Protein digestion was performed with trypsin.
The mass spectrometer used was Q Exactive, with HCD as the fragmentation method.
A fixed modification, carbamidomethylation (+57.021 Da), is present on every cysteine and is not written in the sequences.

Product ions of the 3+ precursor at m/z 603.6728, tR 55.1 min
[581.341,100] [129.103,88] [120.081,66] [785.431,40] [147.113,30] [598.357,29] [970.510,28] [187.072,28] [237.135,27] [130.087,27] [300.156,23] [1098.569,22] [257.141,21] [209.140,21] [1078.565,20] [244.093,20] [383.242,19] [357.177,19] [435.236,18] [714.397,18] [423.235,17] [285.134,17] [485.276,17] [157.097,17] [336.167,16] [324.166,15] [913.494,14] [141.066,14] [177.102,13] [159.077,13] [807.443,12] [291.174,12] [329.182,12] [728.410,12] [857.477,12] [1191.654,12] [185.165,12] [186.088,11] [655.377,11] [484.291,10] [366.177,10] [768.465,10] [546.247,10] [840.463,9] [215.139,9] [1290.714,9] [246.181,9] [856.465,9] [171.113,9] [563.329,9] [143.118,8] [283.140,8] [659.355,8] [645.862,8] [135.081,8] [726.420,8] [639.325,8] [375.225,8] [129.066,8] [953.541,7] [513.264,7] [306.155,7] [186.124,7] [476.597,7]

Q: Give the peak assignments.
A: [(581.34, "y5"), (129.10, "y1-H2O"), (120.08, "F immonium"), (785.43, "y7"), (147.11, "y1"), (598.36, "b6"), (970.51, "y10"), (187.07, "internal DA"), (237.14, "internal HV"), (130.09, "y1-NH3"), (1098.57, "y12"), (209.14, "internal HV-CO"), (244.09, "internal DAG"), (383.24, "y3"), (357.18, "internal DAGI"), (435.24, "internal PTHV"), (485.28, "b5"), (336.17, "internal PTH"), (913.49, "y9"), (159.08, "internal DA-CO"), (291.17, "y5 2+"), (728.41, "y6"), (186.09, "internal GAG"), (484.29, "y4"), (768.47, "b8"), (246.18, "y2"), (856.47, "y8"), (171.11, "internal GI"), (563.33, "y5-H2O"), (143.12, "internal GI-CO"), (129.07, "internal AG"), (953.54, "b11")]

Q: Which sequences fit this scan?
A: IKDAGIIGAGGAGFPTHVK 99%

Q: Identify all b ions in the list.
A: b5, b6, b8 and b11.

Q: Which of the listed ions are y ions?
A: y1, y2, y3, y4, y5, y6, y7, y8, y9, y10 and y12.

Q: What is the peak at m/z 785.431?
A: For m/z 785.431, the assignment is y7: the last 7 residues (GFPTHVK), charge 1+.

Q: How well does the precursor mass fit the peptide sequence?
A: The m/z calculates to 603.6721, so the error is +1.2 ppm.